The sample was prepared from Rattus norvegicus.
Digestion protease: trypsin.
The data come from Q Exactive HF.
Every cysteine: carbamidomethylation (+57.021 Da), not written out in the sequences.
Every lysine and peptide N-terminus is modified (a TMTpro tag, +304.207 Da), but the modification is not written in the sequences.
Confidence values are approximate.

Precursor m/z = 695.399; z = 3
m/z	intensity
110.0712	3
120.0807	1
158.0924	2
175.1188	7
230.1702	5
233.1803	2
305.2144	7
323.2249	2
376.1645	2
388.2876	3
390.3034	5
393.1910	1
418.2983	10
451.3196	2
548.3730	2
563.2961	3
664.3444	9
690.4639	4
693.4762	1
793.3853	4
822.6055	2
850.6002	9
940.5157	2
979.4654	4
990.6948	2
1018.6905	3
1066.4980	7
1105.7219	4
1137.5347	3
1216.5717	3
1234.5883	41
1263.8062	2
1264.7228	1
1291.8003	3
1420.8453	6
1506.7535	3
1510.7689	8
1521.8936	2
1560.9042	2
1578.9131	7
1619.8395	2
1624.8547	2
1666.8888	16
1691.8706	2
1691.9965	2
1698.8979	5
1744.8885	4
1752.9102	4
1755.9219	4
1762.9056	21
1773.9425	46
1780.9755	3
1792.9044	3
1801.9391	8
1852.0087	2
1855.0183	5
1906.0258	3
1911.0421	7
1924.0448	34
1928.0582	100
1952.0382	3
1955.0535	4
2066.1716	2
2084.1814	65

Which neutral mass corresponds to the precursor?
The calculation (m/z − 1.00728) × 3 returns 2083.175 Da.

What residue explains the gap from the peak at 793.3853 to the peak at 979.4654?
Gap of 186.0801 observed, consistent with residue mass 186.0793 for tryptophan (W).

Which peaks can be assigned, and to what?
175.1188 y1+, 393.1910 y3+, 563.2961 y5+, 664.3444 y6+, 793.3853 y7+, 979.4654 y8+, 1066.4980 y9+, 1137.5347 y10+, 1234.5883 y11+, 1666.8888 y12+, 418.2983 b1+, 850.6002 b2+, 1018.6905 b4+, 1105.7219 b5+, 1291.8003 b6+, 1420.8453 b7+, 1521.8936 b8+, 1578.9131 b9+, 1691.9965 b10+, 158.0924 y1-NH3+, 376.1645 y3-NH3+, 1216.5717 y11-H2O+, 1560.9042 b9-H2O+, 390.3034 a1+, 822.6055 a2+, 990.6948 a4+, 1263.8062 a6+, 2084.1814 precursor+, 305.2144 tag ion

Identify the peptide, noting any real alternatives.
IKPASWETGISMR
Assignment confidence: 99%
Runners-up: -